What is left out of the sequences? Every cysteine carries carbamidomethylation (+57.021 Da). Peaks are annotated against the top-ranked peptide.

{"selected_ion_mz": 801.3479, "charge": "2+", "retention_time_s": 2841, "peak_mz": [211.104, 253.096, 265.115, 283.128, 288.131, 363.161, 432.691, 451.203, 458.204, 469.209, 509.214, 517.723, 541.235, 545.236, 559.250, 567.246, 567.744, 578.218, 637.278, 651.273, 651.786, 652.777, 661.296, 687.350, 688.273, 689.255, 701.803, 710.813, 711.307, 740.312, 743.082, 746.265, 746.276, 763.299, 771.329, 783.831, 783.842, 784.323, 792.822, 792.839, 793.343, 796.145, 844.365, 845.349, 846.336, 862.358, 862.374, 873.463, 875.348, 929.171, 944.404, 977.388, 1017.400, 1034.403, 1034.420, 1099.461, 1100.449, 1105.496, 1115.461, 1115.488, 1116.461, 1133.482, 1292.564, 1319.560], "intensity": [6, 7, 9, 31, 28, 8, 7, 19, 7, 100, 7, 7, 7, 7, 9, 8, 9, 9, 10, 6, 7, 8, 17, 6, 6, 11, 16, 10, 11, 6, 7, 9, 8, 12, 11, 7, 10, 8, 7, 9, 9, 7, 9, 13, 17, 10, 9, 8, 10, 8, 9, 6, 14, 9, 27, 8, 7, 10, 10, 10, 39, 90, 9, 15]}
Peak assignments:
* 283.128 = y2 +TY
* 469.209 = y3 +W
* 740.312 = y6 +DGV
* 363.161 = b3 +QYA
* 763.299 = b7
* 862.374 = b8 +V
* 977.388 = b9 +D
* 1034.420 = b10 +G
* 1133.482 = b11 +V
* 1319.560 = b12 +W
* 265.115 = y2-H2O
* 451.203 = y3-H2O
* 1292.564 = y12-H2O
* 688.273 = b6-H2O
* 689.255 = b6-NH3
* 746.276 = b7-NH3
* 844.365 = b8-H2O
* 845.349 = b8-NH3
* 1017.400 = b10-NH3
* 1115.488 = b11-H2O
* 1116.461 = b11-NH3
* 792.839 = precursor-NH3 2+
* 288.131 = int. WT
* 458.204 = int. DGVW
* 793.343 = precursor-NH3 2+ iso1
Proposed sequence: QYANDNGVDGVWTY, almost certain, 99%
Mods: none
Calculated monoisotopic mass: 1600.6794 Da
Share of listed intensity explained: 59%
Cleavages seen: 7 of 13
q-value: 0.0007
Protein: Immunoglobulin G-binding protein G (spg, P06654)
Protein's organism: Streptococcus sp.
Specificity: one end was not made by the enzyme

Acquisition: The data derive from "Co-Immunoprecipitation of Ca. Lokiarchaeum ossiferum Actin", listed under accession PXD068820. Sample origin: Candidatus Lokiarchaeum ossiferum. Conditions of this sample: material: formaldehyde-crosslinked cell lysate; treatment: anti-Lokiactin antibody pull-down; extract: immunoprecipitation, on-bead digest. Digestion: trypsin. MS instrument: timsTOF HT.